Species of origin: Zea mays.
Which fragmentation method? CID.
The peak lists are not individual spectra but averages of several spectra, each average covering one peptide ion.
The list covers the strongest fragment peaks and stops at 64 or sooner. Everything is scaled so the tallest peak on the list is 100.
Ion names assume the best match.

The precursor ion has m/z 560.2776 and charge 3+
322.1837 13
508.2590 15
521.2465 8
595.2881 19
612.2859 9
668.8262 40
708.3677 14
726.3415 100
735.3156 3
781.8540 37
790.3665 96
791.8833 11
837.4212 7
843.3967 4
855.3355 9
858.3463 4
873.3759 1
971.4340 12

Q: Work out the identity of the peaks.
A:
- 726.3415: y11++
- 790.3665: y12++
- 668.8262: y10++
- 781.8540: y12-NH3++
- 595.2881: y4
- 508.2590: y3
- 708.3677: y5
- 322.1837: y2
- 971.4340: b8
- 612.2859: y9++
- 837.4212: y6

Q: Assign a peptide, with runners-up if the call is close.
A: VQDIRDDELSWFR
Certainty: 0.99
Also possible: none